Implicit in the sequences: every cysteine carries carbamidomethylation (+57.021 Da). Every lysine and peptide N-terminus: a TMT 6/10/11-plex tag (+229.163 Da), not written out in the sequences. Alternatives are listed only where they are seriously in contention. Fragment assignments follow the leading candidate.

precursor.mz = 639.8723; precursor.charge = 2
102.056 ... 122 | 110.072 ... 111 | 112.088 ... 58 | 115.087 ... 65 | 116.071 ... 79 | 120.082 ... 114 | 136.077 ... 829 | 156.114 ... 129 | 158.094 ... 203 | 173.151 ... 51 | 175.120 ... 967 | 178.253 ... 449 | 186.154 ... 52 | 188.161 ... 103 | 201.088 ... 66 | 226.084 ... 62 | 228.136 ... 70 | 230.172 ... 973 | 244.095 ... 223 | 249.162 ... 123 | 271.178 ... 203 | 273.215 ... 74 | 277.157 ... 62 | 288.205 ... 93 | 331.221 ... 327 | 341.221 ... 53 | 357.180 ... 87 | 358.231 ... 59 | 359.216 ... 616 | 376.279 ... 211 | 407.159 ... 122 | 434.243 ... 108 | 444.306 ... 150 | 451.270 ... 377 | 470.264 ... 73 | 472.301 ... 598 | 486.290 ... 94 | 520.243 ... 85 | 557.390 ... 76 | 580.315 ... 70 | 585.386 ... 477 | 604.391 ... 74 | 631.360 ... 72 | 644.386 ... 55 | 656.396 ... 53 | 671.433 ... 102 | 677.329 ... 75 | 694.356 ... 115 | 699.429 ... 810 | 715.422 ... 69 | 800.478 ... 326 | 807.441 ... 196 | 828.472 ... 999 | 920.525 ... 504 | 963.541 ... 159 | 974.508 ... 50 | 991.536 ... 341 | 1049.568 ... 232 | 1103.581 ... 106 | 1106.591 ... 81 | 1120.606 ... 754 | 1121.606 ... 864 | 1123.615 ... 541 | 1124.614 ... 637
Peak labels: 175.120: y1 +R, 288.205: y2 +L, 451.270: y3 +Y, 580.315: y4 +E, 694.356: y5 +N, 807.441: y6 +L, 920.525: y7 +L, 359.216: b1 +E, 472.301: b2 +L, 585.386: b3 +L, 699.429: b4 +N, 828.472: b5 +E, 991.536: b6 +Y, 158.094: y1-NH3, 271.178: y2-NH3, 434.243: y3-NH3, 677.329: y5-NH3, 974.508: b6-NH3, 331.221: a1, 444.306: a2, 557.390: a3, 671.433: a4, 800.478: a5, 963.541: a6, 631.360: precursor-NH3(2+), 226.084: int. NE-H2O, 228.136: int. LN, 244.095: int. NE, 249.162: int. YL-CO, 277.157: int. YL, 341.221: int. LLN, 357.180: int. LNE, 407.159: int. NEY, 470.264: int. LLNE, 520.243: int. LNEY, 102.056: immonium E, 112.088: immonium R-NH3, 136.077: immonium Y, 230.172: intact tag
Interpretation: ELLNEYLR [99%]
Calculated mass: 1277.7182 Da; Precursor error: +9.2 ppm; Backbone bonds with an ion: 7 of 7; Protein: ATPase (Dhaf_4874, B8G0D2); Stretches of unproven order: none

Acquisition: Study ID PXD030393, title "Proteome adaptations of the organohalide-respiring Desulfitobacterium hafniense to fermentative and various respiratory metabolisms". Sample species: Desulfitobacterium hafniense DCB-2. The sample: strain: DCB-2; material: cells; extract: OFF-Gel peptide fraction; fraction: 02. The proteins underwent trypsin digestion. Data were collected with HCD fragmentation on Orbitrap Fusion Lumos.